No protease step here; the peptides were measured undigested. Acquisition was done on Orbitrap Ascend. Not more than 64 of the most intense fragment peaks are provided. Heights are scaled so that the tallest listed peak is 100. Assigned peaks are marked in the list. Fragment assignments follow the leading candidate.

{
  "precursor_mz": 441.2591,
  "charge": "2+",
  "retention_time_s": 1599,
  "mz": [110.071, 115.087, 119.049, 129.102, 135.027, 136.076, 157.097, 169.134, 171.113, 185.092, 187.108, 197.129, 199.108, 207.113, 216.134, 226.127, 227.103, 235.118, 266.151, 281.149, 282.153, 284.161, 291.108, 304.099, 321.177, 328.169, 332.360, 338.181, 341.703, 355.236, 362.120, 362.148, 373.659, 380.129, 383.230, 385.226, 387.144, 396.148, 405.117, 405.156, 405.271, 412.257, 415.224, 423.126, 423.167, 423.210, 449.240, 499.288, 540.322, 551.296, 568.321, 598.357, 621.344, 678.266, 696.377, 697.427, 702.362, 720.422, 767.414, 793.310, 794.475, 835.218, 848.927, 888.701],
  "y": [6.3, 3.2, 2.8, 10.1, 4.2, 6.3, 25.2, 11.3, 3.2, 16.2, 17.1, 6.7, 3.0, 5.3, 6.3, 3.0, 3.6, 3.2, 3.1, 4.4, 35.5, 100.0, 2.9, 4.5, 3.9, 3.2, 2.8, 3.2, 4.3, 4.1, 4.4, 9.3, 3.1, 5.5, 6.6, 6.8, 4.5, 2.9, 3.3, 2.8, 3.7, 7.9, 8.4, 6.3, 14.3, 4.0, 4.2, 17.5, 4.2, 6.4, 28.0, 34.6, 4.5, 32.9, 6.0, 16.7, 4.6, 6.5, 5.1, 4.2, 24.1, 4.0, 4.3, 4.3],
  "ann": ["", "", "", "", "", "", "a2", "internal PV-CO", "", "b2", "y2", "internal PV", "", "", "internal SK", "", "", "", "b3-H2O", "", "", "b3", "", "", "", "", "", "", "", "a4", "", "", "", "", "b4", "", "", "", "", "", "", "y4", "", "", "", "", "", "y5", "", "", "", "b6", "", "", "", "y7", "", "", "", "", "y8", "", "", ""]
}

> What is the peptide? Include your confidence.
SPVVSKPPA - almost certain, 99%

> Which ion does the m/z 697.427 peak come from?
The peak at m/z 697.427 belongs to y7, i.e. the last 7 residues (VVSKPPA), charge 1+.

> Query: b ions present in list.
b2, b3, b4 and b6.